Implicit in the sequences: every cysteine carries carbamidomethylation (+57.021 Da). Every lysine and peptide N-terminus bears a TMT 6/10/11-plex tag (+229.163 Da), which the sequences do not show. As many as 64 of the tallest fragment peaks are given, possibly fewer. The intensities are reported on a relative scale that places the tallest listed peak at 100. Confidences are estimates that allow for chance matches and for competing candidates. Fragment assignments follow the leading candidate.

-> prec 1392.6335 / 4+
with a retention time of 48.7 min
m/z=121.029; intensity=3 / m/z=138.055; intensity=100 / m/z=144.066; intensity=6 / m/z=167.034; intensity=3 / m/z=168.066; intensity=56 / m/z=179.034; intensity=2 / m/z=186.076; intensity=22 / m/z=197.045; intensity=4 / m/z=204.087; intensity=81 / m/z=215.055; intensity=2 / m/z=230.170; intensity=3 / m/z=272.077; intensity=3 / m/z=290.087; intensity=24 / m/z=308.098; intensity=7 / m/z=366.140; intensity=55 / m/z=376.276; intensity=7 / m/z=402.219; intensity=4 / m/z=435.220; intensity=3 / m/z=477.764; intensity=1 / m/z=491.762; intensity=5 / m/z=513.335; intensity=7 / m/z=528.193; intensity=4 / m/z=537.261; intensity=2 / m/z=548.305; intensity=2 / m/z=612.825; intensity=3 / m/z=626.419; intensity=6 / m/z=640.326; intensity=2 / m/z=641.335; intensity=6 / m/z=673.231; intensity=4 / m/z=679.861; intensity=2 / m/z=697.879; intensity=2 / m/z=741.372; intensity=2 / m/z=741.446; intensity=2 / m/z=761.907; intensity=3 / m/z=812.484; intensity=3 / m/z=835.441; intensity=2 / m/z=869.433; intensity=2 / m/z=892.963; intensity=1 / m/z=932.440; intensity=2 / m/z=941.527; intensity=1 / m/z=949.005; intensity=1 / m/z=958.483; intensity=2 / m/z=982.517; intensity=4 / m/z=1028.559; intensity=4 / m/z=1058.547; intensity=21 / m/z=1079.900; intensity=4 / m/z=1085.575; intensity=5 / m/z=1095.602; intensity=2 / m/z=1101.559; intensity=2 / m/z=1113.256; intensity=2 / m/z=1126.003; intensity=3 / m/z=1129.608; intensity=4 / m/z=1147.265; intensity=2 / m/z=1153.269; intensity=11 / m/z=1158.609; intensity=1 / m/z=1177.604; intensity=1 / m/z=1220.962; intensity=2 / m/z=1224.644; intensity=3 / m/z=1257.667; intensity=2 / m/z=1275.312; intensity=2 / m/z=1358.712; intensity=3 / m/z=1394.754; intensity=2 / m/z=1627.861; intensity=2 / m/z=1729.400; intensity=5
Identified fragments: 376.28 y1 | 513.34 y2 | 626.42 y3 | 741.45 y4 | 812.48 y5 | 941.53 y6 | 1028.56 y7 | 1129.61 y8 | 1257.67 y9 | 1358.71 y10 | 679.86 y10^2 | 402.22 b2 | 640.33 b4 | 741.37 b5 | 869.43 b6 | 435.22 b6^2 | 982.52 b7 | 491.76 b7^2 | 1095.60 b8 | 548.31 b8^2 | 1224.64 b9 | 612.83 b9^2 | 641.34 b10^2 | 1394.75 b11 | 697.88 b11^2 | 761.91 b12^2 | 835.44 b13^2 | 949.01 b15^2 | 138.06 ox HexNAc fragment | 144.07 ox HexNAc fragment | 168.07 ox HexNAc-2H2O | 186.08 ox HexNAc-H2O | 204.09 ox HexNAc | 366.14 ox HexHexNAc | 528.19 ox Hex2HexNAc | 1085.58 Y0^3 | 1153.27 Y1^3 | 1220.96 Y2^3 | 1627.86 Y0^2 | 1729.40 Y1^2 | 230.17 intact tag
Potential peptides:
1. GDTHTQILEGLQFNLTQTSEADIHK with an N-glycan of about 2312 Da, composition not settled, taking the precursor as the M+1 isotope peak [high]

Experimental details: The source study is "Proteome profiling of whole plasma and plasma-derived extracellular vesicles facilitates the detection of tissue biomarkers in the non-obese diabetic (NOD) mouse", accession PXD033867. Sample species: Mus musculus. Sample details: strain: NOD; fraction: HiRIEF fraction 02. Proteins were digested with trypsin. The peptide ions were fragmented by HCD; the mass spectrometer was Q Exactive HF.